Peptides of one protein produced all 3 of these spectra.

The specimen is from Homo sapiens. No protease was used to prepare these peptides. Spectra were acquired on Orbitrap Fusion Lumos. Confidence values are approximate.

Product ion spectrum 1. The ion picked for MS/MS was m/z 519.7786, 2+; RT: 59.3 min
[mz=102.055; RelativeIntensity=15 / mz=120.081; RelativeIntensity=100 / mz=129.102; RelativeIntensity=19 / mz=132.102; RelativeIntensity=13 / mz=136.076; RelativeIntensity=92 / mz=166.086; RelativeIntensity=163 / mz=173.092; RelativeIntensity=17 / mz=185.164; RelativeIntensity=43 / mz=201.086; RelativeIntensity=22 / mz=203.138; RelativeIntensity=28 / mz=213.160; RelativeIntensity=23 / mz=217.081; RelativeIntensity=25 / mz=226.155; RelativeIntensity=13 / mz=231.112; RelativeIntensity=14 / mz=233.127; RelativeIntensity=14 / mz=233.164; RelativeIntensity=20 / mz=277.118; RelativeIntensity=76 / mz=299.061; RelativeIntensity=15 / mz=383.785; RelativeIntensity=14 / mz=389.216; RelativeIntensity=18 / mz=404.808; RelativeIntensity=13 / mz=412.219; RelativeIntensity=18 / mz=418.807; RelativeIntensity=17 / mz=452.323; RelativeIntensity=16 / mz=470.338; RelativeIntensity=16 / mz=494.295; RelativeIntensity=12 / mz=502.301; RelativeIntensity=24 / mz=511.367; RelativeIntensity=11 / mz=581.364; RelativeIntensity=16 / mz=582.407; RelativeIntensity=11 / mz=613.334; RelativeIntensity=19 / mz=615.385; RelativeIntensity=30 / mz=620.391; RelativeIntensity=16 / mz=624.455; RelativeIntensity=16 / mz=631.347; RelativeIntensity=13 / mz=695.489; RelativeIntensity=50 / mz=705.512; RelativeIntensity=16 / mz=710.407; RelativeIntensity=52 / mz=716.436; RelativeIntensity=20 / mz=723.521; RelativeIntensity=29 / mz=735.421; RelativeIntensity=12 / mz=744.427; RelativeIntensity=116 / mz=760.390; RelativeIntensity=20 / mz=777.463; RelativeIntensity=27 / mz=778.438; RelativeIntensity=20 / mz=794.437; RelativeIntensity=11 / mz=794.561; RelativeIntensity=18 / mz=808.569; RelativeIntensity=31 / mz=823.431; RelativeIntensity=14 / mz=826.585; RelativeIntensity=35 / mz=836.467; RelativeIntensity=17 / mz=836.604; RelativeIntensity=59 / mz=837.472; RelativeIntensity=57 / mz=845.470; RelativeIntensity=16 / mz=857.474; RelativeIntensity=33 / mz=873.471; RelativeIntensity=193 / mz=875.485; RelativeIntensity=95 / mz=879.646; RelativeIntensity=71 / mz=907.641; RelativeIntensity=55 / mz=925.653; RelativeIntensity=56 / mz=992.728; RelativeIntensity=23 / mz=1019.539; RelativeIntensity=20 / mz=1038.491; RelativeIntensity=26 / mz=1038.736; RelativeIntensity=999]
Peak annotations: 873.471 is b7; 166.086 is y1; 744.427 is b6; 120.081 is Imm-F; 875.485 is y7; 136.076 is Imm-Y; 277.118 is y2-H2O; 710.407 is int PKIIEE; 857.474 is y7-H2O; 615.385 is b5; 502.301 is b4; 716.436 is a6; 778.438 is y6; 389.216 is b3; 845.470 is a7; 581.364 is int PKIIE; 452.323 is int PKII; 102.055 is Imm-E; 233.127 is a2
Match: YPKIIEEF
Reliability: 99%
Other possibilities: none

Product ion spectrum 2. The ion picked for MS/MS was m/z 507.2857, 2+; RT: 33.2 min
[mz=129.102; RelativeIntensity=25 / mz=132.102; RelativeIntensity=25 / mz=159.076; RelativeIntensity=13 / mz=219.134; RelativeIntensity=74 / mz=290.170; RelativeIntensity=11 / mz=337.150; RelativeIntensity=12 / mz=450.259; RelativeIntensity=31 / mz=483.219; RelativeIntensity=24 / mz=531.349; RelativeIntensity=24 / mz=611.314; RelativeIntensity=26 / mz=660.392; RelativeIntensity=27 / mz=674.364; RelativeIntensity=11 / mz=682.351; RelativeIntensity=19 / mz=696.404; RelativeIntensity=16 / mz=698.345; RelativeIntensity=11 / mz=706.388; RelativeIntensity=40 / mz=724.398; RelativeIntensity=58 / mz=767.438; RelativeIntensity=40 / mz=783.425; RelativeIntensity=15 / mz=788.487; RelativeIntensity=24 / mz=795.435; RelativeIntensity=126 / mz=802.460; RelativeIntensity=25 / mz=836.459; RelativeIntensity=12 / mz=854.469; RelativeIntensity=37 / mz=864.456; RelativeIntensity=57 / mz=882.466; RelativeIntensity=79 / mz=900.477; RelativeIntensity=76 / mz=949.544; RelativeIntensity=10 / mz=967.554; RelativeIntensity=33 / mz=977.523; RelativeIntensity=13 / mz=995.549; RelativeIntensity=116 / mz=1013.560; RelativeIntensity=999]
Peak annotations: 1013.560 is precursor; 795.435 is b7; 882.466 is b8; 219.134 is y2; 724.398 is b6; 864.456 is b8-H2O; 767.438 is a7; 706.388 is b6-H2O; 854.469 is a8; 660.392 is y6; 611.314 is b5; 132.102 is y1; 788.487 is y7; 531.349 is y5; 483.219 is b4; 696.404 is a6; 337.150 is b3-NH3; 290.170 is y3
Match: [Gln->pyro-Glu]-QNKEKIASL
Reliability: 99%
Other possibilities: none

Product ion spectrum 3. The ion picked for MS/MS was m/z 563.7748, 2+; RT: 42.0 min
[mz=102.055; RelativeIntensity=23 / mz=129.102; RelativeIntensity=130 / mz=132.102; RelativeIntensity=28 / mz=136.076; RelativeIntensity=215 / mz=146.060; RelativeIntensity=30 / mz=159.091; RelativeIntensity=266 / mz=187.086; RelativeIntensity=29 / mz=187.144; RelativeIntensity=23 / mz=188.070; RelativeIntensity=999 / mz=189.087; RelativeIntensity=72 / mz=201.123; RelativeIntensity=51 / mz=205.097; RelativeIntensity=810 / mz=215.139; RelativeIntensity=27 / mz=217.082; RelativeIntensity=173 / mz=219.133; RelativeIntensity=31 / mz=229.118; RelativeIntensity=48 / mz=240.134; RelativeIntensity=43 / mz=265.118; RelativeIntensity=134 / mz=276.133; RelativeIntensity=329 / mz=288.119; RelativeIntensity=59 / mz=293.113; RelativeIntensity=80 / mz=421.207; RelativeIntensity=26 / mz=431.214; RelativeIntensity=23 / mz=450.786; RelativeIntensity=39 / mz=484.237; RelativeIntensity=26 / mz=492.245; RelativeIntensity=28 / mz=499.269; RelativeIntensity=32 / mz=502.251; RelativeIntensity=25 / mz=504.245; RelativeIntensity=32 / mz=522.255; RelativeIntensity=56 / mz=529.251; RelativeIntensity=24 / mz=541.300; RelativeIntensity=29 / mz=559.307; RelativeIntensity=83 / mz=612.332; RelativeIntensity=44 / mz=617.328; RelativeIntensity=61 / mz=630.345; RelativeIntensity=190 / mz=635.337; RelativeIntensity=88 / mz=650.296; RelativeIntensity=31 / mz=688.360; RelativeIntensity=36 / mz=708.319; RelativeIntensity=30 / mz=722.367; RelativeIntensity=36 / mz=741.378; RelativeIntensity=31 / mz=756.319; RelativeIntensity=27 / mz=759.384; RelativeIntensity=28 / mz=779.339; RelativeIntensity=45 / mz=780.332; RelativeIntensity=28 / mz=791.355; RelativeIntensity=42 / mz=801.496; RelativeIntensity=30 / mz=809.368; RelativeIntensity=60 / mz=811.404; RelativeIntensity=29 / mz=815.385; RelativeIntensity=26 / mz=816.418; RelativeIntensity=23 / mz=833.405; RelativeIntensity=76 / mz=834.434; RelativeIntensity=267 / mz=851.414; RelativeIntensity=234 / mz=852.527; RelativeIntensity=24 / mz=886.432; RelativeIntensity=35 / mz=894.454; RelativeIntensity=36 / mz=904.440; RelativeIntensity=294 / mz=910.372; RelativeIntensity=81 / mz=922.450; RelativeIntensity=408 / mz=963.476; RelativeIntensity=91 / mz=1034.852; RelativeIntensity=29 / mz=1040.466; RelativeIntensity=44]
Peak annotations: 205.097 is y1; 922.450 is b8; 276.133 is y2; 904.440 is b8-H2O; 834.434 is y7; 159.091 is Imm-W; 851.414 is b7; 136.076 is Imm-Y; 217.082 is int SE; 265.118 is a2; 963.476 is y8; 635.337 is b5; 293.113 is b2; 833.405 is b7-H2O; 189.087 is int SE-CO; 617.328 is b5-H2O; 288.119 is int SEA; 522.255 is b4; 201.123 is int IS; 894.454 is a8; 722.367 is b6; 504.245 is b4-H2O; 187.086 is y1-H2O; 215.139 is int TI; 421.207 is b3; 816.418 is y7-H2O; 187.144 is int TI-CO; 102.055 is Imm-E; 431.214 is int TISE
Match: YEKTISEAW
Reliability: 99%
Other possibilities: none

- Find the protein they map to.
  Fanconi anemia group D2 protein (FANCD2, Q9BXW9).

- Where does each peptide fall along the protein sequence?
  YPKIIEEF (89-96), YEKTISEAW (356-364), QNKEKIASL (1150-1158).

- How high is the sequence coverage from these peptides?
  Residues covered: 26; residues in the protein: 1451; coverage: 2%.